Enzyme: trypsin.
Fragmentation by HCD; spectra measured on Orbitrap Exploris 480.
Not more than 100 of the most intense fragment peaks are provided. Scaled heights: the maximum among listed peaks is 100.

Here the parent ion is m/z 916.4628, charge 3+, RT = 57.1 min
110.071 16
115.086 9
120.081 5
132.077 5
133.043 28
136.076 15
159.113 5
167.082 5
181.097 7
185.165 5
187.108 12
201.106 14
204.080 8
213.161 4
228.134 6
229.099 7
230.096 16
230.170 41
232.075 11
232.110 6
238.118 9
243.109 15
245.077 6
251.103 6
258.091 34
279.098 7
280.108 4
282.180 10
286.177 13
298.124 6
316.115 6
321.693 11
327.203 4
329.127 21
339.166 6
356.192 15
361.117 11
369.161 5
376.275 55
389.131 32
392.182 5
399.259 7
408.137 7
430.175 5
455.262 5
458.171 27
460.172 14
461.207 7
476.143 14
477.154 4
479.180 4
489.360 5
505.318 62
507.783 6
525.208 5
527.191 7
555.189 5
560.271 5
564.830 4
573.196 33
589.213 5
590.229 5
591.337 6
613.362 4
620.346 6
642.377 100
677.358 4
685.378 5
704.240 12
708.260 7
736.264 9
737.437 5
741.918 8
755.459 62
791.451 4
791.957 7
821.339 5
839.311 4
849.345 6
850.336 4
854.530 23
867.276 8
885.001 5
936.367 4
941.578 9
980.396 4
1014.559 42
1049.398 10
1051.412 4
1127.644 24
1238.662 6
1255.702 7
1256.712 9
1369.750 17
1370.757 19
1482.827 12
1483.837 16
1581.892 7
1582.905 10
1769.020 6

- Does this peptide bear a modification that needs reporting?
  Yes, report carbamidomethylation on C3, carbamidomethylation on C16 and a TMT 6/10/11-plex tag on K21.

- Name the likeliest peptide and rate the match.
  MPC(+57.02)AEDYLSVVLNQLC(+57.02)VLHEK(+229.16), near certain, 99%

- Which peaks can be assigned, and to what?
  y1 at 376.275, y2 at 505.318, y3 at 642.377, y3(2+) at 321.693, y4 at 755.459, y5 at 854.530, y6 at 1014.559, y6(2+) at 507.783, y7 at 1127.644, y8 at 1255.702, y9 at 1369.750, y9(2+) at 685.378, y10 at 1482.827, y10(2+) at 741.918, y11 at 1581.892, y11(2+) at 791.451, b2 at 229.099, b3 at 389.131, b4 at 460.172, b5 at 589.213, b6 at 704.240, b9-H2O at 1049.398, a2 at 201.106, internal-SV-CO at 159.113, internal-VL-CO at 185.165, internal-SV at 187.108, internal-C(+57.02)A-CO at 204.080, internal-VL at 213.161, internal-LN at 228.134, internal-PC(+57.02)-CO at 230.096, internal-C(+57.02)A at 232.075, internal-NQ at 243.109, internal-ED at 245.077, internal-DY-CO at 251.103, internal-PC(+57.02) at 258.091, internal-DY at 279.098, internal-SVV at 286.177, internal-AED at 316.115, internal-VLN at 327.203, internal-PC(+57.02)A at 329.127, internal-LNQ at 356.192, internal-C(+57.02)AE at 361.117, internal-DYL at 392.182, internal-LSVV at 399.259, internal-EDY at 408.137, internal-VLNQ at 455.262, internal-PC(+57.02)AE at 458.171, internal-C(+57.02)AED at 476.143, internal-AEDY at 479.180, internal-PC(+57.02)AED at 573.196, internal-PC(+57.02)AEDY at 736.264, immonium H at 110.071, immonium C(cam) at 133.043, immonium Y at 136.076, whole tag at 230.170, y11(2+) iso1 at 791.957, y8 iso1 at 1256.712, y9 iso1 at 1370.757, y10 iso1 at 1483.837, y11 iso1 at 1582.905

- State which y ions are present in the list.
  y1, y2, y3, y4, y5, y6, y7, y8, y9, y10 and y11.

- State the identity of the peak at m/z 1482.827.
  The ion y10 accounts for m/z 1482.827: the last 10 residues (LNQLCVLHEK), charge 1+.

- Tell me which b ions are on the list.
  b2, b3, b4, b5 and b6.